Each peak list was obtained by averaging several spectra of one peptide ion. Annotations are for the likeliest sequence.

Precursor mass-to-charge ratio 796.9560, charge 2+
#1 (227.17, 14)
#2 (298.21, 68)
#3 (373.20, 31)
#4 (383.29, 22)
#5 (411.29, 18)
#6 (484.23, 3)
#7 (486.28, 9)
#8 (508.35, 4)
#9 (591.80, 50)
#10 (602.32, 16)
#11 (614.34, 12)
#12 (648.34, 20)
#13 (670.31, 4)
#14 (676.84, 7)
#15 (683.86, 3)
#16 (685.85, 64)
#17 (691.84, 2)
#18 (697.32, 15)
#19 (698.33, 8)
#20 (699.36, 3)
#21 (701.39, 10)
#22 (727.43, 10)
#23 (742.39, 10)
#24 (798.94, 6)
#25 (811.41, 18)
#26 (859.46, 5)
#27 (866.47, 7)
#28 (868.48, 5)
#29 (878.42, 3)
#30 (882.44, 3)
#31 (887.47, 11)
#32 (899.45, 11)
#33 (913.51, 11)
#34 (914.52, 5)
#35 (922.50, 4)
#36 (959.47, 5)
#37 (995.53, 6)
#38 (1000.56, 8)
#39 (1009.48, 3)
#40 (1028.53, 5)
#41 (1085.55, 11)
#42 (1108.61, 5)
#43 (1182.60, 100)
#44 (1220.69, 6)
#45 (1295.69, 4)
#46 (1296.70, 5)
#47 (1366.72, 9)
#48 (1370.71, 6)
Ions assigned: y3 +PEK = 373.20 | y4 +I = 486.28 | y5 +Q = 614.34 | y6 +I = 727.43 | y7 +W = 913.51 | y8 +D = 1028.53 | y9 +G = 1085.55 | y10 +P = 1182.60 | y10^2 = 591.80 | y11 +L = 1295.69 | y11^2 = 648.34 | y12 +A = 1366.72 | y12^2 = 683.86 | b2 +LI = 227.17 | b3 +A = 298.21 | b4 +L = 411.29 | b5 +P = 508.35 | b8 +GDW = 866.47 | b11 +IQI = 1220.69 | a4 = 383.29 | PGDWIQ internal = 697.32 | PGDWIQ internal 13C = 698.33 | y7 13C = 914.52 | y11 13C = 1296.70
Interpretation: LIALPGDWIQIPEK - 99%
Formula: C76H121N17O20 | Calculated monoisotopic mass: 1591.8974 Da | Matched intensity: 67% | Stretches of unproven order: P12-K14

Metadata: Organism: Zea mays. Fragmented by CID.